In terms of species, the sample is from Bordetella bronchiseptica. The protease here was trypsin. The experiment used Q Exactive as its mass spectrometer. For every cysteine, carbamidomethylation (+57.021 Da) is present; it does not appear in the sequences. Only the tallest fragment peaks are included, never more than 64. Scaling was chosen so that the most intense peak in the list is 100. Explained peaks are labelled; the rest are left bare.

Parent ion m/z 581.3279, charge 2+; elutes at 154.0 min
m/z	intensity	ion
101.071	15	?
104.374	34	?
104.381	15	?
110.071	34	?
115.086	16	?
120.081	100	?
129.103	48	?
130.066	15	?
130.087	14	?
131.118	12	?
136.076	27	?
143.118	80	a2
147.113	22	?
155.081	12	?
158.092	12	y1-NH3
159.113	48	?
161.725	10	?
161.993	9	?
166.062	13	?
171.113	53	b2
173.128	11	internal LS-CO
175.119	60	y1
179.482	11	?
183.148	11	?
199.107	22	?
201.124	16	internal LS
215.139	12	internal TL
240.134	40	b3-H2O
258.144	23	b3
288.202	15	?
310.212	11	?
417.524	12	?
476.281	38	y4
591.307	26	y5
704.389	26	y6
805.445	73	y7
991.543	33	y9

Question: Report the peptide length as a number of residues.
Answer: 11 amino acid residues.

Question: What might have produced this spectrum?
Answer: GLSVTLDTLSR
How sure: very high, 99%
Alternative assignments: none

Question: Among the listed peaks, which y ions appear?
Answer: y1, y4, y5, y6, y7 and y9.

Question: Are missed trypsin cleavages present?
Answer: None present.

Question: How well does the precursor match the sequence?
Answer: Calculated m/z 581.3273 implies an error of +1.0 ppm.